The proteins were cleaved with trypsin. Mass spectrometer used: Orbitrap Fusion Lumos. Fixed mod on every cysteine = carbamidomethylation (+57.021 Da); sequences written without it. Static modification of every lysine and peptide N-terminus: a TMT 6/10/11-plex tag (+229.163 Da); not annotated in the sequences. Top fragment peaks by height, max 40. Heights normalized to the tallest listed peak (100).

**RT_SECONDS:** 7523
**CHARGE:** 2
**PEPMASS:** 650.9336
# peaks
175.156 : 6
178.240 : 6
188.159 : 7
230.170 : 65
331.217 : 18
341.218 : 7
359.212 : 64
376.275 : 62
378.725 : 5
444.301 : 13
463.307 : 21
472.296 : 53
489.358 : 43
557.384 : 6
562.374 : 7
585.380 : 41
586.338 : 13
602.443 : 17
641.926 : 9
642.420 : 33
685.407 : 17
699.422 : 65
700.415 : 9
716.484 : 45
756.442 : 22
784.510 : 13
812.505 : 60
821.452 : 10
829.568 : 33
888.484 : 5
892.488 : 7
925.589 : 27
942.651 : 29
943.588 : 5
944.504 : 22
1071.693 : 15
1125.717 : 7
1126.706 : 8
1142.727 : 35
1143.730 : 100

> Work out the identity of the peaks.
230.170 is tag ion | 331.217 is a1 | 341.218 is internal-LLN | 359.212 is b1 | 376.275 is y1 | 444.301 is a2 | 472.296 is b2 | 489.358 is y2 | 557.384 is a3 | 585.380 is b3 | 602.443 is y3 | 641.926 is precursor-H2O²⁺ | 642.420 is precursor-NH3²⁺ | 699.422 is b4 | 716.484 is y4 | 784.510 is a5 | 812.505 is b5 | 829.568 is y5 | 925.589 is b6 | 942.651 is y6

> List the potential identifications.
{"ELLNIIK": 0.98}

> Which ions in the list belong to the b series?
b1, b2, b3, b4, b5 and b6.

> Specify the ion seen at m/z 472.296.
m/z 472.296: b2, the first 2 residues (EL), charge 1+.

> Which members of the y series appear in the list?
y1, y2, y3, y4, y5 and y6.

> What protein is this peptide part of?
FMN hydroxy acid dehydrogenase domain-containing protein (HAO2, A0ABI8A0E3), residues 319 to 325; the same sequence is also encoded elsewhere (other genes: 2).